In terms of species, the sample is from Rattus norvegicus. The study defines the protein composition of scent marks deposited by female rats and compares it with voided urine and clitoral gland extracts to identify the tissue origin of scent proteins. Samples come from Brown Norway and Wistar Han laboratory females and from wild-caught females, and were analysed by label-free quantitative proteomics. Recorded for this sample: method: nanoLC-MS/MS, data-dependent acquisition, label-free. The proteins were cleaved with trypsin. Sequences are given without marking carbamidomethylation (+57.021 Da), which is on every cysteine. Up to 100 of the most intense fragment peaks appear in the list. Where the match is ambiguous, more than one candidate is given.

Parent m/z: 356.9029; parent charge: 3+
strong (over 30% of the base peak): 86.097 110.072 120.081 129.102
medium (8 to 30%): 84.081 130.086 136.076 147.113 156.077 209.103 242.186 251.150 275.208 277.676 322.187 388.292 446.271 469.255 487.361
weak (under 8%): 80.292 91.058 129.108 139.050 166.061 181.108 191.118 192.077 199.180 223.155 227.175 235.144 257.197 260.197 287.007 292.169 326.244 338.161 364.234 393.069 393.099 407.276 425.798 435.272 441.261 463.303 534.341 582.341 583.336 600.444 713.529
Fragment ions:
  147.113 y1 +K
  275.208 y2 +K
  388.292 y3 +L
  487.361 y4 +V
  600.444 y5 +I
  713.529 y6 +L
  425.798 y7(2+) +H
  469.255 b4
  582.341 b5 +I
  129.102 y1-H2O
  130.086 y1-NH3
  257.197 y2-H2O
  338.161 b3-H2O
  191.118 a2
  441.261 a4
  181.108 internal-AH-CO
  199.180 internal-LI-CO
  209.103 internal-AH
  223.155 internal-HL-CO
  227.175 internal-LI
  242.186 internal-LK
  251.150 internal-HL
  322.187 internal-AHL
  326.244 internal-LIV
  364.234 internal-HLI
  435.272 internal-AHLI
  463.303 internal-HLIV
  84.081 imm. K-NH3
  86.097 imm. L/I
  110.072 imm. H
  120.081 imm. F
Proposed peptide: FAHLIVLKK (very strong, 99%)
Theoretical neutral mass: 1067.6855 Da; Precursor mass error: +1.2 ppm; Share of listed intensity explained: 80%; Cleavages seen: 7 of 8; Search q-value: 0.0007; Species: Rattus norvegicus; Measured neutral mass: 1067.687 Da; Specificity: one end was not made by the enzyme; Order not fixed by the main ion series: F1-A2